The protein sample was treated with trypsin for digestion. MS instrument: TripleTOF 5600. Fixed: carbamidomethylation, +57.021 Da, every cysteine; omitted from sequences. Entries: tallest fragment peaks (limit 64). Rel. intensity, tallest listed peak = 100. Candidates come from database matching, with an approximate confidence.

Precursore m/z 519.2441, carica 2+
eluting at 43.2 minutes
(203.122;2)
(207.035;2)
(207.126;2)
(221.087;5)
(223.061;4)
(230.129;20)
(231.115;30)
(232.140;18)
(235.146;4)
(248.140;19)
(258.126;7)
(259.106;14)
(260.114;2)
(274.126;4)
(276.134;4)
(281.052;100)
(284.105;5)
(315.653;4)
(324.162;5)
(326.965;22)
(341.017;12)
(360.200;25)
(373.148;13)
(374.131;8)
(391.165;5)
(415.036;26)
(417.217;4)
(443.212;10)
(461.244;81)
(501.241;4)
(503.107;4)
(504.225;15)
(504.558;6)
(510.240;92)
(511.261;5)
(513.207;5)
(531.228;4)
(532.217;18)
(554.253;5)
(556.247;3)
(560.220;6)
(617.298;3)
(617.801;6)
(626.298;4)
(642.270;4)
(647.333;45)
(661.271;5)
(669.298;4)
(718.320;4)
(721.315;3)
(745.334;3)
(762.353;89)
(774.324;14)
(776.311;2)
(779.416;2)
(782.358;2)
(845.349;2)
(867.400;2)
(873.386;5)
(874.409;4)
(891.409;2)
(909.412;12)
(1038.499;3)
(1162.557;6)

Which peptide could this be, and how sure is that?
QFDWTQGR (0.99)

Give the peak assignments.
232.140 -> y2 | 248.140 -> a2 | 258.126 -> b2-H2O | 259.106 -> b2-NH3 | 276.134 -> b2 | 315.653 -> y5-NH3++ | 324.162 -> y5++ | 360.200 -> y3 | 373.148 -> b3-H2O | 374.131 -> b3-NH3 | 391.165 -> b3 | 461.244 -> y4 | 510.240 -> prec-H2O++ | 560.220 -> b4-NH3 | 647.333 -> y5 | 661.271 -> b5-NH3 | 745.334 -> y6-NH3 | 762.353 -> y6 | 845.349 -> b7-H2O | 891.409 -> y7-H2O | 909.412 -> y7

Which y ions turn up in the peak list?
y2, y3, y4, y5, y6 and y7.